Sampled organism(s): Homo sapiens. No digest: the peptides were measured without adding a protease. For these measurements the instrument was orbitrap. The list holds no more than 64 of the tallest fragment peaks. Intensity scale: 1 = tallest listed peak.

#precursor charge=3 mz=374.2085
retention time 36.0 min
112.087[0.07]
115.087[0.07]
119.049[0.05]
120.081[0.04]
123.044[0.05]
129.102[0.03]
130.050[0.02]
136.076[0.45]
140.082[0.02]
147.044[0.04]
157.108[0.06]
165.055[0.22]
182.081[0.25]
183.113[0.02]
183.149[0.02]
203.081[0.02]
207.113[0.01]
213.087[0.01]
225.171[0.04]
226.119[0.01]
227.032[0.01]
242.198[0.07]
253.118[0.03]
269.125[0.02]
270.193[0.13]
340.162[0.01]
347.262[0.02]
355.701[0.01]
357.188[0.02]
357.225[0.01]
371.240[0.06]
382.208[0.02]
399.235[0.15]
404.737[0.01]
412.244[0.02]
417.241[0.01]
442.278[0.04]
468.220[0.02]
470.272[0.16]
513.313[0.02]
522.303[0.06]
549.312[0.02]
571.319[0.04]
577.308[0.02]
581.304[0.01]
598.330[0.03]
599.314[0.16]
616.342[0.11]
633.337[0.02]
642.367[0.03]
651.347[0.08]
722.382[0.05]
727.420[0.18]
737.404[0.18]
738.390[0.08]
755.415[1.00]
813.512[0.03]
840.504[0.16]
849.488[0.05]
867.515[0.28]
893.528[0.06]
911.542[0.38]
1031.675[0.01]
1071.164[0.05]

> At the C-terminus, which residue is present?
Tyrosine, Y.

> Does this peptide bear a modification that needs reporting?
None to report.

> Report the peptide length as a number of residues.
It contains 9 residues.

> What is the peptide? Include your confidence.
RLEAERIAY
Posterior probability: 99%

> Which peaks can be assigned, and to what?
112.087 -> imm(R-NH3), 136.076 -> imm(Y), 182.081 -> y(1), 242.198 -> a(2), 253.118 -> y(2), 270.193 -> b(2), 357.188 -> int. AER, 371.240 -> a(3), 382.208 -> b(3)-NH3, 399.235 -> b(3), 442.278 -> a(4), 470.272 -> b(4), 522.303 -> y(4), 571.319 -> a(5), 581.304 -> b(5)-H2O, 599.314 -> b(5), 633.337 -> y(5)-H2O, 651.347 -> y(5), 722.382 -> y(6), 727.420 -> a(6), 737.404 -> b(6)-H2O, 738.390 -> b(6)-NH3, 755.415 -> b(6)

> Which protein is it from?
Caldesmon (CALD1, Q05682), residues 19 to 27.